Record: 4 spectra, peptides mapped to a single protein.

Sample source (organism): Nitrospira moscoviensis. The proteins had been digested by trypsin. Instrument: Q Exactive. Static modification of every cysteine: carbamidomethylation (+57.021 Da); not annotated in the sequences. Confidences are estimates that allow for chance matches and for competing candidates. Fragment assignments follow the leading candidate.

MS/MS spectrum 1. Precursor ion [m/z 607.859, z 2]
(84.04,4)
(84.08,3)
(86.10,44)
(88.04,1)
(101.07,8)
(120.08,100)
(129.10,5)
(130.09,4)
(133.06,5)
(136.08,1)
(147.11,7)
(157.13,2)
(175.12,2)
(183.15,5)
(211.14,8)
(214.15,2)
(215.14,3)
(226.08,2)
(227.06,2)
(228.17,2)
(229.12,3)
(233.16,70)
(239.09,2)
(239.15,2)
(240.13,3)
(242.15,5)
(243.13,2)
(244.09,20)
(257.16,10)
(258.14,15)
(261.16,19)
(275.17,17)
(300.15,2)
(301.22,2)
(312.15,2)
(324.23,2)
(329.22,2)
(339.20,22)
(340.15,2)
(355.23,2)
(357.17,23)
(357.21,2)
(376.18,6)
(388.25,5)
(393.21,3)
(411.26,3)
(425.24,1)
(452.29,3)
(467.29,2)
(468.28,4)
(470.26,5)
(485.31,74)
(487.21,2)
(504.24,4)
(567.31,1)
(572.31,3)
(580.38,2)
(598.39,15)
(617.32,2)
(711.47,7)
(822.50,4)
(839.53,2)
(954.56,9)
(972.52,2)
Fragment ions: 147.11 is y1 +K | 275.17 is y2 +Q | 388.25 is y3 +L | 485.31 is y4 +P | 598.39 is y5 +L | 711.47 is y6 +L | 839.53 is y7 +Q | 954.56 is y8 +D | 261.16 is b2 +FL | 376.18 is b3 +D | 504.24 is b4 +Q | 617.32 is b5 +L | 129.10 is y1-H2O | 130.09 is y1-NH3 | 257.16 is y2-H2O | 258.14 is y2-NH3 | 467.29 is y4-H2O | 468.28 is y4-NH3 | 822.50 is y7-NH3 | 487.21 is b4-NH3 | 233.16 is a2 | 183.15 is internal LP-CO | 211.14 is internal LP | 214.15 is internal QL-CO | 229.12 is internal LD | 242.15 is internal QL | 244.09 is internal DQ | 324.23 is internal LLP | 339.20 is internal PLQ | 355.23 is internal QLL | 357.17 is internal LDQ | 470.26 is internal LDQL | 84.04 is imm. Q-NH3 | 84.08 is imm. K-NH3 | 86.10 is imm. L/I | 88.04 is imm. D | 101.07 is imm. Q | 120.08 is imm. F
Candidates: {"FLDQLLPLQK": "99%"}

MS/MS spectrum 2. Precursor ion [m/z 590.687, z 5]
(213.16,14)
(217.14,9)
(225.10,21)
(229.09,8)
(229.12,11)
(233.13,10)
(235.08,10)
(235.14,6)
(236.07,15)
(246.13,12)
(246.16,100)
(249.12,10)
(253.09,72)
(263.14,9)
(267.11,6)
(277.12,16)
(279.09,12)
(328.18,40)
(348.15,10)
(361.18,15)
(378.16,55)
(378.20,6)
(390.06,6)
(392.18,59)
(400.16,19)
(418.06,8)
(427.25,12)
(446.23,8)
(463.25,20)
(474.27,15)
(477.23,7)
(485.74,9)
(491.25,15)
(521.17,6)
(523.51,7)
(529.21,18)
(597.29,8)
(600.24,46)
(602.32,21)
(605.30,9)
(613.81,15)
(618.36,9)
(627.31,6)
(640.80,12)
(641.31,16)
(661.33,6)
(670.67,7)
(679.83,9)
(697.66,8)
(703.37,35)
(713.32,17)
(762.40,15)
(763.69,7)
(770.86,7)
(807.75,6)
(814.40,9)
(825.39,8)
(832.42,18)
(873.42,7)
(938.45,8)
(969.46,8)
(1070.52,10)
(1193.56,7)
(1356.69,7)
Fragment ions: 246.16 is y2 +AR | 361.18 is y3 +D | 474.27 is y4 +L | 602.32 is y5 +Q | 703.37 is y6 +T | 832.42 is y7 +E | 969.46 is y8 +H | 1070.52 is y9 +T | 613.81 is y11++ +GV | 807.75 is y21+++ | 253.09 is b2 +DH | 400.16 is b3 +F | 529.21 is b4 +E | 600.24 is b5 +A | 713.32 is b6 +I | 627.31 is b16+++ | 814.40 is y7-H2O | 605.30 is y11-NH3++ | 235.08 is b2-H2O | 348.15 is b6-H2O++ | 225.10 is a2 | 229.12 is internal LD | 249.12 is internal FE-CO | 267.11 is internal HE | 277.12 is internal FE | 427.25 is internal EAIL
Candidates: {"DHFEAILDHKKEEMGVTHETQLDAR": "99%"}

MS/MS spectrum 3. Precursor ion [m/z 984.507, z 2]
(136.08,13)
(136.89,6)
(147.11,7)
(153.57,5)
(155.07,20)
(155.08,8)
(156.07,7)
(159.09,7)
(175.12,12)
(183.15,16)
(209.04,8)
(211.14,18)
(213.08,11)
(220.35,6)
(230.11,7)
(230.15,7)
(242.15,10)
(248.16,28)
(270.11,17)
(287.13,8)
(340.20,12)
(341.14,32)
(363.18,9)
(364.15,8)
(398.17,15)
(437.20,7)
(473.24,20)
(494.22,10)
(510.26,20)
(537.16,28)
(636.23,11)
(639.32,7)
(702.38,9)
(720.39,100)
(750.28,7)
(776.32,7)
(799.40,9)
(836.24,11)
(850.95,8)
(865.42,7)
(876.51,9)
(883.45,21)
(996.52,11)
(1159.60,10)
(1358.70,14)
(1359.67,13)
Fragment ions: 147.11 is y1 +K | 248.16 is y2 +T | 363.18 is y3 +D | 510.26 is y4 +F | 720.39 is y6 +PI | 883.45 is y7 +Y | 996.52 is y8 +L | 1159.60 is y9 +Y | 1358.70 is y11 +AQ | 230.15 is y2-H2O | 702.38 is y6-H2O | 270.11 is internal GPD | 341.14 is internal PDQ | 364.15 is internal FDT | 398.17 is internal GPDQ | 473.24 is internal PIFD | 136.08 is imm. Y
Candidates: {"VGPDQLAQYLYPIFDTK": "99%"}

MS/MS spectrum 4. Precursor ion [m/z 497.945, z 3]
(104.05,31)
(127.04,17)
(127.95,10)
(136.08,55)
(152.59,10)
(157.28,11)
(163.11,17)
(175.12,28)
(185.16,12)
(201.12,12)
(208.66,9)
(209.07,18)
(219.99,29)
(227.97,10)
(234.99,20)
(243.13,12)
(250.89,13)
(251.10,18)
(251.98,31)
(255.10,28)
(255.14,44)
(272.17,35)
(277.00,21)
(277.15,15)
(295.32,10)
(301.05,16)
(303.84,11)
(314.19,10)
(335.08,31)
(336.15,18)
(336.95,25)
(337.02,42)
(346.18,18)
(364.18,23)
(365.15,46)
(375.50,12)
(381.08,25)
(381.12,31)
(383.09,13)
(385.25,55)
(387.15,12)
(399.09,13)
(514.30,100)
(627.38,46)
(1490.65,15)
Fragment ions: 175.12 is y1 +R | 272.17 is y2 +P | 385.25 is y3 +L | 514.30 is y4 +E | 627.38 is y5 +I | 314.19 is y5++ | 201.12 is b2 +LS | 364.18 is b3 +Y | 255.14 is y2-NH3 | 346.18 is b3-H2O | 243.13 is internal IE | 251.10 is internal SY | 277.15 is internal YL | 104.05 is imm. M | 136.08 is imm. Y
Candidates: {"LSYLVGTMIELPR": "99%"}

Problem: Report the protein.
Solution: Pyruvate, phosphate dikinase (ppdK, A0A0K2GF53).

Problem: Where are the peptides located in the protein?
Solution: DHFEAILDHKKEEMGVTHETQLDAR (155-179), VGPDQLAQYLYPIFDTK (372-388), FLDQLLPLQK (608-617), LSYLVGTMIELPR (761-773).

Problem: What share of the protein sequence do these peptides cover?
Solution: 7% of the sequence (65 out of 935 residues).